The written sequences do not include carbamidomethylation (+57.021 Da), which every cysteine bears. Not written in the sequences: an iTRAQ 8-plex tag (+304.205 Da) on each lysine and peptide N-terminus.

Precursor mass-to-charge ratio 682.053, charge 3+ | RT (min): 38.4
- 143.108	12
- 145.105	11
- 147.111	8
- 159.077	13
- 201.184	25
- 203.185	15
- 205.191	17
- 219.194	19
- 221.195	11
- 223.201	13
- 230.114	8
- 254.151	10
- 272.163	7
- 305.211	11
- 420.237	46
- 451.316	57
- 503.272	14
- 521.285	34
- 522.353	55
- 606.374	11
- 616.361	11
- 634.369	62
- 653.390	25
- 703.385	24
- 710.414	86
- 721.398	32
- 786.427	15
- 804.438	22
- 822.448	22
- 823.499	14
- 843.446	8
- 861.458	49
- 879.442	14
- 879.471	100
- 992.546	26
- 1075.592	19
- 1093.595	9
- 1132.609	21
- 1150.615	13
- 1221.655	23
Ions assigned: 879.471 b6, 710.414 y4, 634.369 b3, 451.316 y1, 522.353 y2, 861.458 b6-H2O, 420.237 b1, 521.285 b2, 721.398 b4, 992.546 b7, 653.390 y3, 703.385 b4-H2O, 1221.655 b10, 804.438 b5-H2O, 822.448 b5, 1132.609 b9-H2O, 1075.592 b8-H2O, 823.499 y5, 503.272 b2-H2O, 1150.615 b9, 159.077 int TG, 305.211 whole tag, 606.374 a3, 616.361 b3-H2O, 1093.595 b8, 230.114 int TGA
Candidate sequences:
#1 DTLSTGLTGALGMAK, probability 0.99
PTMs: only the fixed ones
Formula: C74[13C]14H154N22[15N]2O28S
Cleavages seen: 14 of 14
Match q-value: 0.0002
Protein: Perilipin 4 (PLIN4, A0ABI8ARC9)
Measured neutral mass: 2043.137 Da

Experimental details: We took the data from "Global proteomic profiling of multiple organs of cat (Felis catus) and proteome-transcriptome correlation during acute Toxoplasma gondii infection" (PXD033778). The material is from Felis catus. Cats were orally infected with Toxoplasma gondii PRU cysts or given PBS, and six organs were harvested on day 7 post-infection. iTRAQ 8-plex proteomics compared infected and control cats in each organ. Sample details: time: 7 days post-infection. The proteins were cleaved with trypsin. Spectra were acquired on TripleTOF 5600.